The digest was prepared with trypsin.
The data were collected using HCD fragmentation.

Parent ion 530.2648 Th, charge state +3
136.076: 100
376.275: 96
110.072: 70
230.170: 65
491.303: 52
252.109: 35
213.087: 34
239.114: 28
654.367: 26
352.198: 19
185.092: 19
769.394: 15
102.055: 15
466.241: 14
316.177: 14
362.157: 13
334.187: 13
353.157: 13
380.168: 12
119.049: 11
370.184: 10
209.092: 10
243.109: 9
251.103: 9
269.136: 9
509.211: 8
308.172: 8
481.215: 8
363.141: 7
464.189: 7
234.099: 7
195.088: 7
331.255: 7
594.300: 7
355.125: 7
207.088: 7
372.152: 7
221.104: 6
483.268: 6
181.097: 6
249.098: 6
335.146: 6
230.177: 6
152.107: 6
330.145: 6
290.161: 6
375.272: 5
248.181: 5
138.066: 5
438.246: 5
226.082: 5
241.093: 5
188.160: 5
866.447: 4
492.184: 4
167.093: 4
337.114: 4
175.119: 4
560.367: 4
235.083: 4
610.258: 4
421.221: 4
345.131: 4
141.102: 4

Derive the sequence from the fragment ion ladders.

Neutral precursor mass: 1587.773 Da, from m/z 530.2648 at charge 3+.

Series: y; read from: C-terminus; start: water plus a proton (19.018):
y1 376.275: +357.257 = K(+229.16)
y2 491.303: +115.028 = D
y3 654.367: +163.064 = Y
y4 769.394: +115.027 = D
y5 866.447: +97.053 = P
Taking the last y ion from MH+ leaves 722.33 = residues left unassigned

b series | from N-terminus | start H+ (1.007):
b? 352.198: +351.191 = residues left unassigned
b? 466.241: +114.043 = N
b? 594.300: +128.059 = Q

Joining the ladders at b 594.300 and y 866.447: 129.04 = E

Reading, N- to C-terminus: (351.191 Da)NQEPDYDK[TMT6plex] (unresolved stretches are given as masses).

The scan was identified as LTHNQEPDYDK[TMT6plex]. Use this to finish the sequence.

351.191: LTH, 351.191 by calculation
The peptide's calculated mass is 1587.773 Da.

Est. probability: 0.99
Marked peaks:
mz,ion
102.06,imm E
110.07,imm H
136.08,imm Y
185.09,int(PD-CO)
213.09,int(PD)
221.10,int(TH-H2O)
230.17,cleaved tag
239.11,int(TH)
243.11,int(NQ)
252.11,int(HN)
334.19,b3-H2O
335.15,int(THN-H2O)
352.20,b3
353.16,int(THN)
372.15,int(NQE)
376.28,y1
380.17,int(HNQ)
438.25,a4
466.24,b4
481.22,int(THNQ)
491.30,y2
509.21,int(HNQE)
594.30,b5
654.37,y3
769.39,y4
866.45,y5